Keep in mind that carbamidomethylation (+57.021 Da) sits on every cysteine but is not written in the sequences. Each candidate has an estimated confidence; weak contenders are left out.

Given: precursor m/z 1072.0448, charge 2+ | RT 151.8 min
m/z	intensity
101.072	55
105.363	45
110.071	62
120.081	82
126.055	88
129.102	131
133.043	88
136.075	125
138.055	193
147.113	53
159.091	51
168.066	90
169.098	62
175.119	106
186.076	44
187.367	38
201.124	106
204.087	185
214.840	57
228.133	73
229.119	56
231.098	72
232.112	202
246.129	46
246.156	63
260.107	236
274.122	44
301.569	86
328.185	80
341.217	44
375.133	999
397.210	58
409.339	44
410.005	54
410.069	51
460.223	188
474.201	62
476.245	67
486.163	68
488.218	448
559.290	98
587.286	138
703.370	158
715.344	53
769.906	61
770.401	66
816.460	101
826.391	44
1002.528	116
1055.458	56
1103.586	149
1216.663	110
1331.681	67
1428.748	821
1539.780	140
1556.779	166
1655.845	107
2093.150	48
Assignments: 375.133 (b3), 1428.748 (y13), 488.218 (b4), 260.107 (b2), 232.112 (a2), 460.223 (a4), 703.370 (y7), 1103.586 (y10), 1539.780 (y14-NH3), 587.286 (b5), 1002.528 (y9), 1216.663 (y11), 175.119 (y1), 201.124 (int(DI-CO)), 816.460 (y8), 559.290 (a5), 133.043 (a1), 328.185 (int(VDI)), 228.133 (int(VQ)), 231.098 (int(TE)), 1331.681 (y12), 476.245 (y4), 770.401 (y14-NH3^2), 246.156 (y2), 769.906 (y14-H2O^2), 229.119 (int(DI)), 101.072 (imm(Q)), 715.344 (b6), 159.091 (imm(W)), 341.217 (int(IVQ))
Interpretation: CVDIVQPDITWLGGITEAR (confidence 99%)
Modifications: only the fixed ones
Chemical formula: C94H151N25O30S
Bond coverage: 14 of 18
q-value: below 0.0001
Protein match: Mandelate racemase/muconate lactonizing enzyme C-terminal domain-containing protein (DPMN_032299, A0A9D4M4F7)
Position in protein: 295-313
Observed mass: 2142.075 Da

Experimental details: Material from Dreissena rostriformis bugensis was analysed. Recorded for this sample: material: digestive gland. The digest was prepared with trypsin. Instrument of acquisition: Q Exactive HF-X.